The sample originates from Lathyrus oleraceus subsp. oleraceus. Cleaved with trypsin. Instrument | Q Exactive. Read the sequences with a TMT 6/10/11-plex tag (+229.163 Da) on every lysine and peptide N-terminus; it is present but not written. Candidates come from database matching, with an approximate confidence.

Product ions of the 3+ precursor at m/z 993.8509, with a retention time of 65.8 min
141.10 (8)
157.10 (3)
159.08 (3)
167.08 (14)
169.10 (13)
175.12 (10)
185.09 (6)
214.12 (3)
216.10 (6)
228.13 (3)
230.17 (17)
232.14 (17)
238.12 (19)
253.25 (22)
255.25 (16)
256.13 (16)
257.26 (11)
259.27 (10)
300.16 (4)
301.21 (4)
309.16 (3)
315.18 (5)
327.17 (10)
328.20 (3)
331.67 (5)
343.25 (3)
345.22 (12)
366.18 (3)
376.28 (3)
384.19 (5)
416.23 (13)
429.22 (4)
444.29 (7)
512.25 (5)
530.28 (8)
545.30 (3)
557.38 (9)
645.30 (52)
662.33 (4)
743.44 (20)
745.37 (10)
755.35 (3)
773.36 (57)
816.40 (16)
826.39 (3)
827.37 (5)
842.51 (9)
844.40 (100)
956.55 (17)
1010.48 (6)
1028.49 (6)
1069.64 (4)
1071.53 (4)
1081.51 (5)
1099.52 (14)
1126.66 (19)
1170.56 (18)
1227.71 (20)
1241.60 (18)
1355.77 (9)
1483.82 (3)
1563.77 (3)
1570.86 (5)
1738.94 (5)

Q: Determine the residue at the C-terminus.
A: R, that is, arginine.

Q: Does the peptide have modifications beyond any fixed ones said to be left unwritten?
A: No modifications to list.

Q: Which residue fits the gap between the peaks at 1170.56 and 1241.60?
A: The spacing comes out at 71.04. That corresponds to alanine (A), residue mass 71.04.

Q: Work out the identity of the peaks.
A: 175.12 -> y1, 232.14 -> y2, 345.22 -> y3, 444.29 -> y4, 557.38 -> y5, 743.44 -> y7, 842.51 -> y8, 956.55 -> y9, 1069.64 -> y10, 1126.66 -> y11, 1227.71 -> y12, 1355.77 -> y13, 1483.82 -> y14, 1570.86 -> y15, 1738.94 -> y17, 301.21 -> b1, 416.23 -> b2, 530.28 -> b3, 645.30 -> b4, 773.36 -> b5, 844.40 -> b6, 1028.49 -> b8, 1099.52 -> b9, 1170.56 -> b10, 1241.60 -> b11, 328.20 -> y3-NH3, 755.35 -> b5-H2O, 826.39 -> b6-H2O, 827.37 -> b6-NH3, 1010.48 -> b8-H2O, 1081.51 -> b9-H2O, 745.37 -> a5, 816.40 -> a6, 1071.53 -> a9, 141.10 -> internal AP-CO, 157.10 -> internal VG, 167.08 -> internal PS-H2O, 169.10 -> internal AP, 185.09 -> internal PS, 214.12 -> internal NV, 216.10 -> internal SQ, 228.13 -> internal LN, 238.12 -> internal APS-H2O, 256.13 -> internal APS, 300.16 -> internal GEL, 327.17 -> internal APSA, 384.19 -> internal QAPS, 512.25 -> internal PASQQ, 230.17 -> tag ion

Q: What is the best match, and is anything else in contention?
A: ADNDQAPSAAAPASQQTGLNVGELVIGR - 99%

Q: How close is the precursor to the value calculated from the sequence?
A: The error is +1.6 ppm relative to the theoretical m/z of 993.8493.

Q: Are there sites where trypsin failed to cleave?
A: Missed sites: 0.